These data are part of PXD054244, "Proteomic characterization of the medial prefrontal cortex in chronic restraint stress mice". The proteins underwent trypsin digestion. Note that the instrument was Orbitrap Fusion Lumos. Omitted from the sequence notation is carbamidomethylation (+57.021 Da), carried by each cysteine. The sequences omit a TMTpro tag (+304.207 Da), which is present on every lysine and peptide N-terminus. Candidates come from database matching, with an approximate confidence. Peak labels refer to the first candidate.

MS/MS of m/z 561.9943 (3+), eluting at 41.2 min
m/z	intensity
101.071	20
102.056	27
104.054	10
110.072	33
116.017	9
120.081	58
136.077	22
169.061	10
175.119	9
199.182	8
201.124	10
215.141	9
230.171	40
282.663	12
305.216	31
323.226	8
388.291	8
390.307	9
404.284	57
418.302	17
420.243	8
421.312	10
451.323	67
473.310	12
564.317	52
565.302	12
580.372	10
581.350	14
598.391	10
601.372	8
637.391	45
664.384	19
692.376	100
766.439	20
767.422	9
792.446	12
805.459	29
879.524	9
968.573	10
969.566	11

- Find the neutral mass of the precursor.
  1682.961 Da, where the mass equals 3 times (m/z − 1.00728).

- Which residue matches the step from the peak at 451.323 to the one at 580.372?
  Observed difference: 129.049. Matching residue: glutamate (E). Residue mass: 129.043.

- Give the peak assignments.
    101.071 immonium Q
  102.056 immonium E
  305.216 tag ion
  404.284 b1
  451.323 y1
  564.317 b2
  580.372 y2
  637.391 y3
  664.384 a3
  692.376 b3
  766.439 y4
  805.459 b4
  879.524 y5

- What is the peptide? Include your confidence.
  VCQILEGEK
ID confidence: 0.99

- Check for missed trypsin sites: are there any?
  Missed sites: 0.

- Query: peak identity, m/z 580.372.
  You are looking at y2 at m/z 580.372, which corresponds to the last 2 residues (EK), charge 1+.

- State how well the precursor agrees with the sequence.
  From the calculated m/z, 561.9914, an error of +5.2 ppm follows.

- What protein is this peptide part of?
  Insulin receptor (Insr, P15208), residues 338 to 346.